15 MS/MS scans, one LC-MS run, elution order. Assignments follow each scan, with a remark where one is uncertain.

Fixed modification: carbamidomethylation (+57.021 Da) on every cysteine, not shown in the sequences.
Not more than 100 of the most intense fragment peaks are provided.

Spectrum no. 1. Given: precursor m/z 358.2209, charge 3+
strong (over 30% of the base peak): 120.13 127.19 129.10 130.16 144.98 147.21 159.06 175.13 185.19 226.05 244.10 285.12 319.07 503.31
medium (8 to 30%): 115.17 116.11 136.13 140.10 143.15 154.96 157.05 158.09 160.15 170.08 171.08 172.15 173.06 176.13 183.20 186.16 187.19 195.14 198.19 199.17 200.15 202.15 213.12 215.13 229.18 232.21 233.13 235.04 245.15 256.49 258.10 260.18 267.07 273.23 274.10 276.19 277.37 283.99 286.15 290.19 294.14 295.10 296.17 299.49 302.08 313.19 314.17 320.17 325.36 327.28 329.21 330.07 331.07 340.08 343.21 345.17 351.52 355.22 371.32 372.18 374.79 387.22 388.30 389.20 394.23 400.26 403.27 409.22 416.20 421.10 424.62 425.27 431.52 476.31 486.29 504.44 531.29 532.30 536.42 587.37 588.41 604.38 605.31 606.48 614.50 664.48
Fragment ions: 175.13 (y1 +R); 503.31 (y4 +QSL); 129.10 (b3(2+) +GKA); 229.18 (b5(2+) or a3); 504.44 (y4 iso1)
Peptide matches:
1. GKATVLQSLR - tentative, 40%
2. AQGISLSKLR - doubtful, 5%
3. something else - tentative, 55%
Different peptides fit this precursor.
Neutral mass: 1071.641 Da

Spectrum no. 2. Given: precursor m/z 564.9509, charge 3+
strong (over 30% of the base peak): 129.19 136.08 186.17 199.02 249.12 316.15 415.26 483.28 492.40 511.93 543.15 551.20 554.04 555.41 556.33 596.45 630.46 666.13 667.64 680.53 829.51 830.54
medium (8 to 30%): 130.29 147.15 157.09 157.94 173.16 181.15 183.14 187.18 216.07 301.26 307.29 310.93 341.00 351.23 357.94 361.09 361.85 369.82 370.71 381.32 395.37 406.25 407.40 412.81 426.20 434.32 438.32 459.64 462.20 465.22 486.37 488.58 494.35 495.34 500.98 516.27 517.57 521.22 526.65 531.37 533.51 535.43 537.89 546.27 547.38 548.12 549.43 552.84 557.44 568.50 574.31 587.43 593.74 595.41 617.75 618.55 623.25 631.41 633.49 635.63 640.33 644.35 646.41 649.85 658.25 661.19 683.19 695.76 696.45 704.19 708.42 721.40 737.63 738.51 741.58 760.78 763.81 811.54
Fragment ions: no ion series assigned
Peptide matches: unidentified
Neutral mass: 1691.831 Da

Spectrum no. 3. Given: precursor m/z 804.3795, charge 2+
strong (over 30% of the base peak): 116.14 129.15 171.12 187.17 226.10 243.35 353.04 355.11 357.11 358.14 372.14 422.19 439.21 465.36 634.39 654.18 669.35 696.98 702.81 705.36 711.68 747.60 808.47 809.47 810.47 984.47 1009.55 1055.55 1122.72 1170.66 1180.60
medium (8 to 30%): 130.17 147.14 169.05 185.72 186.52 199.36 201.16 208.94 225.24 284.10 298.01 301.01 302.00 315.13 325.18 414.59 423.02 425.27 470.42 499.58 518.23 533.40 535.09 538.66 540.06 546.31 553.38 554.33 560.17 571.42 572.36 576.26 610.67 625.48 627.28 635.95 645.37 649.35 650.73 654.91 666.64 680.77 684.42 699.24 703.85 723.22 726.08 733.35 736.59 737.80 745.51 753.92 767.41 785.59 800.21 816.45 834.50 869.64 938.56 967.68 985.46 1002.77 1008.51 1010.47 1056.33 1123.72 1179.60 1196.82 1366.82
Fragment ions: no ion series assigned
Peptide matches: no peptide assigned
Neutral mass: 1606.744 Da

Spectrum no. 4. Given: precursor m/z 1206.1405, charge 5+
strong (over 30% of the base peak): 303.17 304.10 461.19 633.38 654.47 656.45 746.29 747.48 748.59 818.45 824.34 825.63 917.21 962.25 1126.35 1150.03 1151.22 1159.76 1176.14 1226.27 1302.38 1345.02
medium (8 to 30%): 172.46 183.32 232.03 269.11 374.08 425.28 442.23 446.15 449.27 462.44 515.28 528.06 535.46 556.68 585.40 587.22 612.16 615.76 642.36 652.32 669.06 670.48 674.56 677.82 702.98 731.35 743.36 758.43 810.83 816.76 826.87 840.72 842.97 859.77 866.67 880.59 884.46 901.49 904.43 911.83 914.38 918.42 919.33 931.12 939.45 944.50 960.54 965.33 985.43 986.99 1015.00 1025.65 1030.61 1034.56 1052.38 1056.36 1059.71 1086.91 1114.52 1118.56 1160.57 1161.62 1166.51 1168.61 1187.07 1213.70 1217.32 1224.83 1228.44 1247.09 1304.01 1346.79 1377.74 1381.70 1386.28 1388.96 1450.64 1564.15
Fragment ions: no ion series assigned
Peptide matches: no reliable match
Neutral mass: 6025.666 Da

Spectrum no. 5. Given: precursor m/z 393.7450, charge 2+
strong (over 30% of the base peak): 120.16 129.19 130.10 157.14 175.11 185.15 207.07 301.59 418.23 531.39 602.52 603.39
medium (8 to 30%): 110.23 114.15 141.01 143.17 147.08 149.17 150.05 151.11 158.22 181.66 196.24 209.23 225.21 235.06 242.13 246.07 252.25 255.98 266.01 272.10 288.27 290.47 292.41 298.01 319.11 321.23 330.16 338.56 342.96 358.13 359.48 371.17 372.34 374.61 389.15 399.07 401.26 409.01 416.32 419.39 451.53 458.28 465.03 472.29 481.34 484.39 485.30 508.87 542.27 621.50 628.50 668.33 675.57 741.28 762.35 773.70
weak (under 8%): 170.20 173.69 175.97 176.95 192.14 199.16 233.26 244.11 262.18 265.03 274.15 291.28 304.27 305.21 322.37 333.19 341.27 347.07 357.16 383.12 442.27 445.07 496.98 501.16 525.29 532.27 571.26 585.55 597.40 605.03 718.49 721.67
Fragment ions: 175.11 (y1 +R); 416.32 (y3 +IK); 602.52 (y5 +DA); 301.59 (y5(2+)); 185.15 (b2 +AL); 371.17 (b4 +DA); 484.39 (b5 +I); 272.10 (a3); 157.14 (a2 or y1-H2O); 603.39 (y5 iso1)
Peptide matches:
1. ALDAIKR - leaning, 75%
2. AIATALAR - doubtful, 10%
3. something else - doubtful, 15%
Different peptides fit this precursor.
Neutral mass: 785.475 Da

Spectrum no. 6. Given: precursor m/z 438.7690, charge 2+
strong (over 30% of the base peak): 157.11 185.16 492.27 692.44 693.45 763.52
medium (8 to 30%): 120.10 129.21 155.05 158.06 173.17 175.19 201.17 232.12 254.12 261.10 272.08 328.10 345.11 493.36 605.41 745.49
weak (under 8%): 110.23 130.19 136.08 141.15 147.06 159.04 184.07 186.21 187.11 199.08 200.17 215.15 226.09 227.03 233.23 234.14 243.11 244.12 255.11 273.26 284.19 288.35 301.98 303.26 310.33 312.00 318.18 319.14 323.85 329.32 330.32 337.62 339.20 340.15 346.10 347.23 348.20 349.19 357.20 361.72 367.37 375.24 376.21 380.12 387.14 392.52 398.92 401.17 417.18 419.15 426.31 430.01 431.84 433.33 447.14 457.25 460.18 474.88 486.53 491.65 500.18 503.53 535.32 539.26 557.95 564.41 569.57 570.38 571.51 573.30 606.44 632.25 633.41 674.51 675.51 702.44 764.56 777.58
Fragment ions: 175.19 (y1 +R); 564.41 (y4 +ILY); 692.44 (y5 +Q); 763.52 (y6 +A); 185.16 (b2 +LA); 426.31 (b4 +QI); 702.44 (b6 +LY); 745.49 (y6-H2O); 157.11 (a2 or y1-H2O); 136.08 (Y immonium); 693.45 (y5 iso1); 764.56 (y6 iso1)
Peptide matches:
1. LAQILYR - fairly confident, 85%
2. something else - doubtful, 15%
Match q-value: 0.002; Neutral mass: 875.523 Da

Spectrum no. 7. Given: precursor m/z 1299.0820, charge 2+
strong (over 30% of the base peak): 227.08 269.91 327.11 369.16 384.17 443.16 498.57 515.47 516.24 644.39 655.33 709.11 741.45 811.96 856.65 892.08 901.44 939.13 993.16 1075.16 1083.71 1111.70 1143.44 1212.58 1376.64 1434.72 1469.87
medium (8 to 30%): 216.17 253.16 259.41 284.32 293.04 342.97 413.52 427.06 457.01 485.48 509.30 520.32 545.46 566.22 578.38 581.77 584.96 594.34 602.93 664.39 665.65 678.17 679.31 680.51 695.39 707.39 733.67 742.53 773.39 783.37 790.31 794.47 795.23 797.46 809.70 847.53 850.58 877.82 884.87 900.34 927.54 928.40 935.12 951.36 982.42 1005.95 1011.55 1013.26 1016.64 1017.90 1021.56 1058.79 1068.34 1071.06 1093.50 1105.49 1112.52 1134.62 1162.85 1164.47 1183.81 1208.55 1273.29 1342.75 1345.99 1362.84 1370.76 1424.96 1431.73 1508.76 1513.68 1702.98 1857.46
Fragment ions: no ion series assigned
Peptide matches: none found
Neutral mass: 2596.149 Da

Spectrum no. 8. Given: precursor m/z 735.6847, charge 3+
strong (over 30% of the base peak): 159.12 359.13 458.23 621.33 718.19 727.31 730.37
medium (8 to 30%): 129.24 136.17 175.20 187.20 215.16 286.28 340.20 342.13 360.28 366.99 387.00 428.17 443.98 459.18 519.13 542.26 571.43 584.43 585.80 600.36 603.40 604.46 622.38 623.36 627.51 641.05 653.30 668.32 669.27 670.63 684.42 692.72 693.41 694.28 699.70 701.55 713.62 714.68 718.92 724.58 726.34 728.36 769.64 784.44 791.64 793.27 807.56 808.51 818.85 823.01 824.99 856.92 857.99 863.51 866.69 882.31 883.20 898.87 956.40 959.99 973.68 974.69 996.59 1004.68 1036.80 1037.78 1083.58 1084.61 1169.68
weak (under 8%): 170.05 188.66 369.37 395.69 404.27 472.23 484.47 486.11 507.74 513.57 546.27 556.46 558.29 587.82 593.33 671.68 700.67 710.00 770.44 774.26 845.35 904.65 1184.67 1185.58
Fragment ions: 175.20 (y1 +R); 359.13 (y3 +PS); 458.23 (y4 +V); 621.33 (y5 +Y); 807.56 (y6 +W); 718.92 (y12(2+)); 215.16 (b2 +LT); 882.31 (b8); 1169.68 (b11 +SEA); 342.13 (y3-NH3); 710.00 (y12-H2O(2+)); 187.20 (a2); 136.17 (Y immonium); 159.12 (W immonium); 360.28 (y3 iso1); 459.18 (y4 iso1); 622.38 (y5 iso1)
Peptide matches:
1. LTCGTHVLSEADNWYVPSR - fairly confident, 95%
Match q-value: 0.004; Neutral mass: 2204.032 Da

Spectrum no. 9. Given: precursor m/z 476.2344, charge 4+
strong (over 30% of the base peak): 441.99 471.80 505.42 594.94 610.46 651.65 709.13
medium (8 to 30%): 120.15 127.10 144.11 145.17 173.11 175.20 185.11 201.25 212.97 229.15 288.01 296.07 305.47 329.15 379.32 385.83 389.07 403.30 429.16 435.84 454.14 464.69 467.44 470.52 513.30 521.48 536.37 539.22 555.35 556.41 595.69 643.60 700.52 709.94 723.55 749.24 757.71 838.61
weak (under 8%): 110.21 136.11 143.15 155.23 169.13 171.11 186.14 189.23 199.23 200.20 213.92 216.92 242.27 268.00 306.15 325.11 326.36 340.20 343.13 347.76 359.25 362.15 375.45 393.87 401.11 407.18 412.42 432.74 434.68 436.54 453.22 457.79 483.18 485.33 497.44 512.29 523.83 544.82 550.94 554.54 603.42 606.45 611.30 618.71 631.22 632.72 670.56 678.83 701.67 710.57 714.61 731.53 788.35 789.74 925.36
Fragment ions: 175.20 (y1 +R); 403.30 (y6(2+)); 521.48 (y8(2+) +VH); 594.94 (y9(2+) +F); 651.65 (y10(2+) +I); 709.13 (y11(2+) +D); 757.71 (y12(2+) +P); 505.42 (y12(3+)); 539.22 (y13(3+) +T); 173.11 (b2 +GD); 288.01 (b3 +D); 389.07 (b4 +T); 110.21 (H immonium); 120.15 (F immonium)
Peptide matches:
1. GDDTPDIFVHMETLRR - confident, 98%
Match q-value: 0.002; Neutral mass: 1900.908 Da

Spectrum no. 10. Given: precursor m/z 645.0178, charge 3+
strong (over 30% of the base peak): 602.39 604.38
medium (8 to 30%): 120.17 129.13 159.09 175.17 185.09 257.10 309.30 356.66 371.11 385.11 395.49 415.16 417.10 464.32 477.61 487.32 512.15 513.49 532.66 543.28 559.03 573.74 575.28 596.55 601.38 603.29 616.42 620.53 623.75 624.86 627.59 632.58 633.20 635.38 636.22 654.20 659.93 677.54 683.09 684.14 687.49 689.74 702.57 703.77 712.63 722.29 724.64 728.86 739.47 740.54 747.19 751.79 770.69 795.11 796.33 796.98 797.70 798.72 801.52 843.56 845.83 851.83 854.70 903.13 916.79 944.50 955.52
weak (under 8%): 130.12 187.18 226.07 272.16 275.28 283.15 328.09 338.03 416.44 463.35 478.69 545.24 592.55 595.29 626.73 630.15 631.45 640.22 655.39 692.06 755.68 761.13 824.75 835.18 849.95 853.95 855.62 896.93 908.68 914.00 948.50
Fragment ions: no ion series assigned
Peptide matches: no confident match
Neutral mass: 1932.032 Da

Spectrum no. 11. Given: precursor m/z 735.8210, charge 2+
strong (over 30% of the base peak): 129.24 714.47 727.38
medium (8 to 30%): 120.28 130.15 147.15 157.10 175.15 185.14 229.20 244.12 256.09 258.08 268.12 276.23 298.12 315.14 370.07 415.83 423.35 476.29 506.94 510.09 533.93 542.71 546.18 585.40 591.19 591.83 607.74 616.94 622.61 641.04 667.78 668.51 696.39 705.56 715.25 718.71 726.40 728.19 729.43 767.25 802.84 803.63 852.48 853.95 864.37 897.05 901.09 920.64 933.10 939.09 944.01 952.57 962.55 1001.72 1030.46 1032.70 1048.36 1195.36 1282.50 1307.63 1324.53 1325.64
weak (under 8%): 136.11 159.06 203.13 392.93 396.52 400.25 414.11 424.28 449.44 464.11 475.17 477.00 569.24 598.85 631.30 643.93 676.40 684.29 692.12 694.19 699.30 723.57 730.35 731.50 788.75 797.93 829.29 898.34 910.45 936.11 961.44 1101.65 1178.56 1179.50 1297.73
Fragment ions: no ion series assigned
Peptide matches: no reliable match
Neutral mass: 1469.627 Da

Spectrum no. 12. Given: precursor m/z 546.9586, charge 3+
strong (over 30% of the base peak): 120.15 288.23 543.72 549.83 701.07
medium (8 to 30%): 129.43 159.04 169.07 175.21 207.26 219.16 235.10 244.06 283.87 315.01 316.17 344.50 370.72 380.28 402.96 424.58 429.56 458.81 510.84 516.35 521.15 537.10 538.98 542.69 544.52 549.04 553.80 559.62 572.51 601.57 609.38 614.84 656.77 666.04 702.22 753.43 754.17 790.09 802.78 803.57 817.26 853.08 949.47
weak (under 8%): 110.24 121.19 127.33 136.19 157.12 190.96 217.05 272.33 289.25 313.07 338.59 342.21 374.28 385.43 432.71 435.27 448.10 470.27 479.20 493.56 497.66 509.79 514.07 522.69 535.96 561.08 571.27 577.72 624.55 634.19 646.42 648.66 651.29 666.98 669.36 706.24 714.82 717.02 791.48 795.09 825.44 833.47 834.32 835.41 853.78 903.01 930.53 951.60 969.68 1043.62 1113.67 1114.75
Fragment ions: no ion series assigned
Peptide matches: unidentified
Neutral mass: 1637.854 Da

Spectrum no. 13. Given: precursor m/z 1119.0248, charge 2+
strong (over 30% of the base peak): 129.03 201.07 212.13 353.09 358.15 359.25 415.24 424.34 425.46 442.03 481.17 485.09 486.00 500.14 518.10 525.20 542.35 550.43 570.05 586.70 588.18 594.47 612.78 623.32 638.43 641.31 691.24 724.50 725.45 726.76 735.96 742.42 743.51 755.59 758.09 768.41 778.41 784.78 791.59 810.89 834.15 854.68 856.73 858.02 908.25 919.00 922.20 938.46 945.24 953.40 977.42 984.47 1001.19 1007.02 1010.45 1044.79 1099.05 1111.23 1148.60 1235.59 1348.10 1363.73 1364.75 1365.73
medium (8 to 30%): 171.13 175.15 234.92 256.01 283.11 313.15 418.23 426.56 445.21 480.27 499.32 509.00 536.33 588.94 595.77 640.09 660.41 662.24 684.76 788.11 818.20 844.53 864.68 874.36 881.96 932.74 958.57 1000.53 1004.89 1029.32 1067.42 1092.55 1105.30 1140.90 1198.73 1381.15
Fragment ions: no ion series assigned
Peptide matches: none found
Neutral mass: 2236.035 Da

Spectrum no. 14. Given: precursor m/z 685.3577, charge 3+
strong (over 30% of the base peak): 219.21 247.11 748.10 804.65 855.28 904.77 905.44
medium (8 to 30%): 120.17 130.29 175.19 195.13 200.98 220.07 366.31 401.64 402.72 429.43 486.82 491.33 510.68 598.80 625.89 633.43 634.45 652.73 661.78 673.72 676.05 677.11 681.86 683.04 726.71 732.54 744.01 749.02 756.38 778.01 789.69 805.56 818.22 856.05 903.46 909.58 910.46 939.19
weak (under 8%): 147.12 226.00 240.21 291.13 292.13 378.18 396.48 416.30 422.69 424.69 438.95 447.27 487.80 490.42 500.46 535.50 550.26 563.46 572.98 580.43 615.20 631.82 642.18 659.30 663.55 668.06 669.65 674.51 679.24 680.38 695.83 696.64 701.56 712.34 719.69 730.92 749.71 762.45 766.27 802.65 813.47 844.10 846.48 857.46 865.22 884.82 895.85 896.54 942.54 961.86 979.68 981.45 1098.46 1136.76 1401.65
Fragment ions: 175.19 (y1 +R); 981.45 (y8); 491.33 (y8(2+)); 366.31 (y9(3+) +D); 661.78 (y11(2+) +II); 748.10 (y13(2+) +GD); 804.65 (y14(2+) +L); 855.28 (y15(2+) +T); 904.77 (y16(2+) +V); 247.11 (b2 +FV); 447.27 (b4 +VT); 732.54 (b7 +LGD); 219.21 (a2); 120.17 (F immonium)
Peptide matches:
1. FVVTLGDIIDRDVASYDR - fairly confident, 95%
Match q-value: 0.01; Neutral mass: 2053.051 Da

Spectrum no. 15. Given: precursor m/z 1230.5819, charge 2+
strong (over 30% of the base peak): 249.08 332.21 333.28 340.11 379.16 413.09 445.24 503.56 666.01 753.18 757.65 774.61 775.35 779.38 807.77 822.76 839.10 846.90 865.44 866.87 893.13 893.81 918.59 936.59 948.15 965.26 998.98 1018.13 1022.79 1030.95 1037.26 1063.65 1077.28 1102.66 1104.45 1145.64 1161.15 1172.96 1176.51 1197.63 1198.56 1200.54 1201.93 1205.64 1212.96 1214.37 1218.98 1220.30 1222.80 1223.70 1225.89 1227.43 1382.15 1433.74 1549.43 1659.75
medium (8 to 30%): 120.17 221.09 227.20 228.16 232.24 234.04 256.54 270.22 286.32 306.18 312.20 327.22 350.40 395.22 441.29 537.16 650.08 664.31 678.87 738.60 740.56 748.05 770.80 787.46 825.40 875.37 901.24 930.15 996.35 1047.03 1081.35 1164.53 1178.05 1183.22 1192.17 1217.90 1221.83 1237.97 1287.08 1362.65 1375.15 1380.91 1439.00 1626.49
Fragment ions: no ion series assigned
Peptide matches: unknown
Neutral mass: 2459.149 Da

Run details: Sample: Methylorubrum extorquens PA1. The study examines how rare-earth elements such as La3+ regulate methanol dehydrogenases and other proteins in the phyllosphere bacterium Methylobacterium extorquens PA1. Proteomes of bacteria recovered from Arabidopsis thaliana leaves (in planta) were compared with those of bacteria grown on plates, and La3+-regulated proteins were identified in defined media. Conditions of this sample: strain: PA1; material: bacterial cells; setting: in planta (Arabidopsis thaliana phyllosphere). The protease here was trypsin. Setup: Orbitrap Fusion, HCD. Low-resolution MS/MS; allow 0.5 m/z on fragment masses.